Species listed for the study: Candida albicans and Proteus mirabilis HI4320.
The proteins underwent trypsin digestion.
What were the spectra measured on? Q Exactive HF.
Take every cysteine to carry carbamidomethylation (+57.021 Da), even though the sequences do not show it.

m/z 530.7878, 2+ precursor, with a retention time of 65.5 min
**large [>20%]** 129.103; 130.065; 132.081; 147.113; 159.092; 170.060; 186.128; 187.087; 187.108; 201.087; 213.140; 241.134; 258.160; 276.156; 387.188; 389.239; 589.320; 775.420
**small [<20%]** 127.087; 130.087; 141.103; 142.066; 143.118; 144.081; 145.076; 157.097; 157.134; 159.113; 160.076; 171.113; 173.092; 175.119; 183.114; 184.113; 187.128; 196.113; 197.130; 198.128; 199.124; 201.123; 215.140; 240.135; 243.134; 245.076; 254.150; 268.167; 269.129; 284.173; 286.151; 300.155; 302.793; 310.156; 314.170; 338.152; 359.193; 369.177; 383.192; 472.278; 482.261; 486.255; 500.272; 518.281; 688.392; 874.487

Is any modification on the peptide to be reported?
None to report.

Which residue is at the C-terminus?
K, lysine.

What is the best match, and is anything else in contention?
WVSVAEIEK 0.99

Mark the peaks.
{"147.11": "y1", "276.16": "y2", "389.24": "y3", "518.28": "y4", "589.32": "y5", "688.39": "y6", "775.42": "y7", "874.49": "y8", "286.15": "b2", "129.10": "y1-H2O", "130.09": "y1-NH3", "500.27": "y4-H2O", "258.16": "a2", "300.16": "VAE internal", "314.17": "AEI internal", "387.19": "SVAE internal", "159.09": "W immonium"}

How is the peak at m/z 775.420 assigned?
m/z 775.420 = y7; the last 7 residues (SVAEIEK), charge 1+.

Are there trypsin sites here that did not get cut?
The peptide contains none.